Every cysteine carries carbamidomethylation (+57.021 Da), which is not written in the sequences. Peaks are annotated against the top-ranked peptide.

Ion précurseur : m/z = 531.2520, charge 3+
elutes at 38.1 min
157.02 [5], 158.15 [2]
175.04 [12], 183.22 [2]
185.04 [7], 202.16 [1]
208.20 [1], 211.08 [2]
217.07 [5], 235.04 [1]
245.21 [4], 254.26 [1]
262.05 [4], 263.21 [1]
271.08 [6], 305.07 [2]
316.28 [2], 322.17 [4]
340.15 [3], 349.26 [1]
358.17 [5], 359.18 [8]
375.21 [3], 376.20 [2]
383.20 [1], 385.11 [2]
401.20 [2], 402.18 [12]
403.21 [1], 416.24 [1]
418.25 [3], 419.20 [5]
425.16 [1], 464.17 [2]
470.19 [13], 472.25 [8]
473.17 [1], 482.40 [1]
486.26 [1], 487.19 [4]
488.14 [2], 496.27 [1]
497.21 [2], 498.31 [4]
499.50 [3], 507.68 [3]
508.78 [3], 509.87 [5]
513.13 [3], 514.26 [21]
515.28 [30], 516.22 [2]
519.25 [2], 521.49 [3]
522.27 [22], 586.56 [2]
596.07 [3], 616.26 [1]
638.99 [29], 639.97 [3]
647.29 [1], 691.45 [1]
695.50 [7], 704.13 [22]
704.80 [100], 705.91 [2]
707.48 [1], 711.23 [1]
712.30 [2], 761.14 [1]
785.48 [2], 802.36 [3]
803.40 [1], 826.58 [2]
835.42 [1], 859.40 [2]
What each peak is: 638.99: y(12)++ | 704.80: y(13)++ | 470.19: y(13)+++ | 185.04: b(2) | 358.17: y(4)-H2O | 359.18: y(4)-NH3 | 514.26: b(5)-H2O | 522.27: y(5)-NH3 or y(10)-NH3++
Proposed peptide: ALMSEPHSEAYAASK
P(correct): 0.98
Mods: none; Chemical formula: C68H106N18O24S; Calculated monoisotopic mass: 1590.7348 Da; Intensity explained: 47%; Bond coverage: 2 of 14; Protein's organism: Thermaerobacillus caldiproteolyticus; Stretches of unproven order: A1-L2, S4-K15

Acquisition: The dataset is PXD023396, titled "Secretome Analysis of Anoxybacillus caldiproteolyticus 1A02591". Species: Thermaerobacillus caldiproteolyticus. Conditions of this sample: strain: 1A02591; material: culture supernatant (secretome); medium: casein medium (0.3% casein, 0.2% yeast extract, artificial seawater, pH 7.5); time: 12 h growth at 55°C; extract: TCA/acetone precipitated proteins, trypsin digest; genome: JAEILW000000000. The peptides result from digestion with trypsin. Data were collected with CID fragmentation on LTQ Orbitrap Elite. MS2 resolution: low (0.5 m/z tolerance).